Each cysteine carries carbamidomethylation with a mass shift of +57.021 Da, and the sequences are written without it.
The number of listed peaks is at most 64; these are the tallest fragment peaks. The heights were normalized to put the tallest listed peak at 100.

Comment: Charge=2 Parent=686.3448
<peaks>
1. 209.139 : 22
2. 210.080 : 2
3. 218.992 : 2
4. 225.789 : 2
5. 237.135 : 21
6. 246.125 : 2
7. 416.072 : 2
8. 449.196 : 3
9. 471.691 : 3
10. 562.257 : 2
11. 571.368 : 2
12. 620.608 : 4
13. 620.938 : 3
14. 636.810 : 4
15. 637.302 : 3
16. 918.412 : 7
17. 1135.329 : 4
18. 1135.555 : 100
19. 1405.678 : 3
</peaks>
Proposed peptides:
- HVPNFSCLIER, possible, 60%
Peaks accounted for:
<peaks>
1. 209.139 : 22 [a2]
2. 210.080 : 2 [unassigned]
3. 218.992 : 2 [unassigned]
4. 225.789 : 2 [unassigned]
5. 237.135 : 21 [b2]
6. 246.125 : 2 [unassigned]
7. 416.072 : 2 [unassigned]
8. 449.196 : 3 [unassigned]
9. 471.691 : 3 [unassigned]
10. 562.257 : 2 [unassigned]
11. 571.368 : 2 [unassigned]
12. 620.608 : 4 [unassigned]
13. 620.938 : 3 [unassigned]
14. 636.810 : 4 [unassigned]
15. 637.302 : 3 [unassigned]
16. 918.412 : 7 [unassigned]
17. 1135.329 : 4 [unassigned]
18. 1135.555 : 100 [y9]
19. 1405.678 : 3 [unassigned]
</peaks>

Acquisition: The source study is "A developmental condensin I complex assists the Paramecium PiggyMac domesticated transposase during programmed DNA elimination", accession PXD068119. The sample was prepared from Paramecium tetraurelia. Cleaved with trypsin. Data acquired on timsTOF Pro 2.